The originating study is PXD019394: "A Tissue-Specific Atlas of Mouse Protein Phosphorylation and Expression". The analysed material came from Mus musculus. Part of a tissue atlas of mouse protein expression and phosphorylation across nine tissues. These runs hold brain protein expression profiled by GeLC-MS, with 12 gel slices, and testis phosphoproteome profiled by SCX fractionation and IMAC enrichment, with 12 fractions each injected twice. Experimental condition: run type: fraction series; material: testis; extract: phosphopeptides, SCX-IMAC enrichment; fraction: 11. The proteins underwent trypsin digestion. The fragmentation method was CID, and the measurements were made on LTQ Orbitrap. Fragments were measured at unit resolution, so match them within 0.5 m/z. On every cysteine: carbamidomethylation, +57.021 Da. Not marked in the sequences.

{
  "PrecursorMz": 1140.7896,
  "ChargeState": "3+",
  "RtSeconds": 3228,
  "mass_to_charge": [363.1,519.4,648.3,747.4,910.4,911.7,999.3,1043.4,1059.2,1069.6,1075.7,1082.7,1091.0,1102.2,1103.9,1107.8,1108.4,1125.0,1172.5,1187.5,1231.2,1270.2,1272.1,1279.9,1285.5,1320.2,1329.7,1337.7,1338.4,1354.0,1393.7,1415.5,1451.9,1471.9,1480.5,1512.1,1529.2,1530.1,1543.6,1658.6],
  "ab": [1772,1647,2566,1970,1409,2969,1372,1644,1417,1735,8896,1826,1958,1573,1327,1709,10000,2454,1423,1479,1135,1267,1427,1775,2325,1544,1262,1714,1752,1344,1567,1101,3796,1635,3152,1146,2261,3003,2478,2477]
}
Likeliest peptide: IREPGEVEFDIEEDYT[Phospho]T[Phospho]DEDMVEGVESK - tentative, 55%; else IREPGEVEFDIEEDY[Phospho]T[Phospho]TDEDMVEGVESK - speculative, 20%; else IREPGEVEFDIEEDY[Phospho]TT[Phospho]DEDMVEGVESK - speculative, 15%
Localization is not certain.
Protein: Histone lysine demethylase PHF8 (Phf8, Q80TJ7); Location: 654-681
Peak labels, taking the likeliest candidate:
363.1 → y3
519.4 → y5
648.3 → y6
747.4 → y7
1125.0 → y18^2
910.4 → b8
1172.5 → b10
1285.5 → b11
1543.6 → b13
1658.6 → b14
911.7 → b15^2
1272.1 → b20^2
1337.7 → b21^2
1451.9 → b23^2
1530.1 → b25^2
1075.7 → y18-H3PO4^2
1043.4 → b17-H3PO4^2
1480.5 → b24^2 or b25-H3PO4^2
1108.4 → parent-H3PO4^3